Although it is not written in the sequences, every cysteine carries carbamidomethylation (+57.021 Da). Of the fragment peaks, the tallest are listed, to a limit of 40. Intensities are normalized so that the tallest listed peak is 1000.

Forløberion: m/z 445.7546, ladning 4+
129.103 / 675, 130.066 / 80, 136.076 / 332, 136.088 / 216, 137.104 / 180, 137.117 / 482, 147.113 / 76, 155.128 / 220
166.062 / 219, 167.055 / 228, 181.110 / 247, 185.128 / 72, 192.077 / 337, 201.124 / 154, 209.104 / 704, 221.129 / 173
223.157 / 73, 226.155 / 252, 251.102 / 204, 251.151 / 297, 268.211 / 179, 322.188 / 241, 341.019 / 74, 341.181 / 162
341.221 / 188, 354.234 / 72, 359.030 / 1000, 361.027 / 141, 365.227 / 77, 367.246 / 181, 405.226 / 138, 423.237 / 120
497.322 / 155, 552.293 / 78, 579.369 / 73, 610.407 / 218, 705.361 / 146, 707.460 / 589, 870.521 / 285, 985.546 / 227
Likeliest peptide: AHLTFPKDYPLRPPK
Probability correct: 99%
Chemical formula: C85H130N22O20; Calculated mass: 1778.9832 Da; Precursor mass error: +3.4 ppm; Share of listed intensity explained: 52%; Bonds covered: 10 of 14; From protein: Ubiquitin-conjugating enzyme E2 G1 (UBE2G1, P62253); Taxon: Homo sapiens; Precursor neutral mass: 1778.989 Da
Fragment annotation:
| m/z | ion |
|---|---|
| 147.113 | y1 +K |
| 341.221 | y3 +PP |
| 497.322 | y4 +R |
| 610.407 | y5 +L |
| 707.460 | y6 +P |
| 354.234 | y6²⁺ |
| 870.521 | y7 +Y |
| 985.546 | y8 +D |
| 209.104 | b2 +AH |
| 322.188 | b3 +L |
| 423.237 | b4 +T |
| 129.103 | y1-H2O |
| 226.155 | y2-H2O |
| 405.226 | b4-H2O |
| 552.293 | b5-H2O |
| 181.110 | a2 |
| 341.181 | internal PKD |
| 367.246 | internal PLR |
| 136.076 | imm Y |

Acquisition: Taxon: Homo sapiens. The study compares the global phosphoproteomes of two patient-matched colon cancer cell lines, SW480 (primary tumour) and SW620 (lymph node metastasis), to find constitutive signalling changes linked to metastasis. Three replicate samples (A, B, C) were fractionated and enriched for phosphopeptides by IMAC or TiO2, with non-enriched peptide runs also acquired. Conditions of this sample: material: cultured colon cancer cells; method: Q Exactive LC-MS/MS. The proteins underwent trypsin digestion. Acquired with HCD fragmentation.